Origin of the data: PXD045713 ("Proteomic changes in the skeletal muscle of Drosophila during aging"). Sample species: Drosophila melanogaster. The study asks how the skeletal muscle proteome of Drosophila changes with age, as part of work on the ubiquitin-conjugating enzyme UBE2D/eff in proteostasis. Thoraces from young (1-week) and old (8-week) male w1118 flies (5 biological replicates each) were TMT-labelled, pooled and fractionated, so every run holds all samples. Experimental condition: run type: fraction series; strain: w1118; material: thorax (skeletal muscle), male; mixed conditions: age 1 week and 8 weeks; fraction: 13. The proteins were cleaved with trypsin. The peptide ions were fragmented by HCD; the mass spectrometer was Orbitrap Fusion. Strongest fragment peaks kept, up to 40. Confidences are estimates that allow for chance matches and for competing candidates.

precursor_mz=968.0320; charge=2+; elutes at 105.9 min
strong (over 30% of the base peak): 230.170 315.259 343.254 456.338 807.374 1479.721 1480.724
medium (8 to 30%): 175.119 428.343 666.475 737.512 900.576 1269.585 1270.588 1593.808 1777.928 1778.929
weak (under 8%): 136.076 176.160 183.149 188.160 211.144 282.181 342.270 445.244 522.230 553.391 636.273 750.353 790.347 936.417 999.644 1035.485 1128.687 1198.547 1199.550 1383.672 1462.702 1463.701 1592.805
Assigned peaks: 175.12 y1; 750.35 y6; 807.37 y7; 936.42 y8; 1035.49 y9; 1198.55 y10; 1269.59 y11; 1479.72 y13; 1592.81 y14; 343.25 b1; 456.34 b2; 553.39 b3; 666.48 b4; 737.51 b5; 900.58 b6; 999.64 b7; 1128.69 b8; 522.23 y4-NH3; 636.27 y5-NH3; 790.35 y7-NH3; 1462.70 y13-NH3; 315.26 a1; 428.34 a2; 183.15 internal-LP-CO; 211.14 internal-LP; 282.18 internal-PIA; 445.24 internal-PIAY; 136.08 imm Y; 230.17 tag ion; 1199.55 y10 isotope; 1270.59 y11 isotope; 1463.70 y13-NH3 isotope; 1480.72 y13 isotope
Leading candidate: [+229.1629]-LLPIAYVEGPNNSYR (0.99)
PTMs: a TMT 6/10/11-plex tag on the N-terminus; Precursor error: +1.5 ppm; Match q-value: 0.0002